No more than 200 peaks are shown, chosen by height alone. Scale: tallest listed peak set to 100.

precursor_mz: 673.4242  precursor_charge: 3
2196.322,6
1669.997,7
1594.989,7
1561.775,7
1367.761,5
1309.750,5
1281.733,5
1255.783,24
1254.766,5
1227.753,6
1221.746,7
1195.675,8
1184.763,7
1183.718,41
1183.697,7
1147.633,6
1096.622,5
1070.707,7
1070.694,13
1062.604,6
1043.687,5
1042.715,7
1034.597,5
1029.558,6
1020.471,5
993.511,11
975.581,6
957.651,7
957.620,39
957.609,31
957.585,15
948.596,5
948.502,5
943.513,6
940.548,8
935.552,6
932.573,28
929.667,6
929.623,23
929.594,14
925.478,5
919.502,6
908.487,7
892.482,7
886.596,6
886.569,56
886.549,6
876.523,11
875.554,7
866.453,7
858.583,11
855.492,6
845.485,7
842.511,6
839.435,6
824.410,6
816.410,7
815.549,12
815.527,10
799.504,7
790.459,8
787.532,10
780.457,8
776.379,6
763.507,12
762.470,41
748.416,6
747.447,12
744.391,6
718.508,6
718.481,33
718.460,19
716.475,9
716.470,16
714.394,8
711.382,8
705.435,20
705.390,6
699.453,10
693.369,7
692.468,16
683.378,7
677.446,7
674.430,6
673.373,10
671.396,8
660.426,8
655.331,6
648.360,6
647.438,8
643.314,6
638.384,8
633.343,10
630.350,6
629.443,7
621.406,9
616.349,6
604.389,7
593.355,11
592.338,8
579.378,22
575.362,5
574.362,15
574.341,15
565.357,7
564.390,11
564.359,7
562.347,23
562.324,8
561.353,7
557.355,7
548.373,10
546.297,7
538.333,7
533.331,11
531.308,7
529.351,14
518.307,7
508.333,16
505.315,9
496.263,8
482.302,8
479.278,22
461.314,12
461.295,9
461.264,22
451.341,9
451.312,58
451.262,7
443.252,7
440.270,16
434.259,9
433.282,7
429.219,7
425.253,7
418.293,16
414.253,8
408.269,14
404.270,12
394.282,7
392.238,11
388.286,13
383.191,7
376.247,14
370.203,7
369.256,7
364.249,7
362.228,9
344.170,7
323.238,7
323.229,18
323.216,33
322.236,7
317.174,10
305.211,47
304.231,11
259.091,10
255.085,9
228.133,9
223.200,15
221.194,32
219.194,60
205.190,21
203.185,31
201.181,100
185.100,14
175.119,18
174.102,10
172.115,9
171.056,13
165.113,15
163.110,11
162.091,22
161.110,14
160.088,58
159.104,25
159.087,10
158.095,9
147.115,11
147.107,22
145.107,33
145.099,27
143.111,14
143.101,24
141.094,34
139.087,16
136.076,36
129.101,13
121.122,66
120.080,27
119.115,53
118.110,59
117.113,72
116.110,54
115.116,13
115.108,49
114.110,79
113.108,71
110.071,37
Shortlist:
#1 [+304.2054]-RLAAVAAINAAIQK[+304.2054] (prob. 0.99)
Precursor error: -5.6 ppm | Matched intensity: 32% | Cleavages seen: 13 of 13 | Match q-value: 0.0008 | Protein: Ras GTPase-activating-like protein IQGAP1 (Iqgap1, Q9JKF1) | Residues: 388-401 | Protein's organism: Mus musculus
Ions assigned: 113.108 tag reporter; 114.110 tag reporter; 115.108 tag reporter; 115.116 tag reporter; 116.110 tag reporter; 117.113 tag reporter; 118.110 tag reporter; 119.115 tag reporter; 121.122 tag reporter; 305.211 intact tag; 323.216 b3^2; 408.269 b5^2; 451.312 y1; 461.314 b1; 482.302 y12^3; 562.347 y2-NH3; 579.378 y2; 692.468 y3; 699.453 b4-NH3; 716.470 b4; 763.507 y4; 815.549 b5; 858.583 a6; 886.569 b6; 929.623 a7; 948.596 y6; 957.620 b7; 1070.694 b8; 1184.763 b9; 1255.783 b10

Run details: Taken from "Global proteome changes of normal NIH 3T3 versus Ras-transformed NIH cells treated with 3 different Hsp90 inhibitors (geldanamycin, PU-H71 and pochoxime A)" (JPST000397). The analysed material came from Mus musculus. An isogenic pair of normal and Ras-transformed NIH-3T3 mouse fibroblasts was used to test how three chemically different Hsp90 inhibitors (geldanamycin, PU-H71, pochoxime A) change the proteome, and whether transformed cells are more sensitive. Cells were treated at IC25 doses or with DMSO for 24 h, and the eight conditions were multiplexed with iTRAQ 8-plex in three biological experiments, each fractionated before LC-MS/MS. Sample conditions: material: cultured fibroblast cells; time: 24 h treatment; medium: DMEM with 10% fetal bovine serum; mixed in run: normal NIH-3T3 and Ras-transformed NIH-3T3 cells treated with vehicle (DMSO), geldanamycin, PU-H71 or pochoxime A. Peptides were produced with trypsin as the protease. Data were collected on TripleTOF 5600.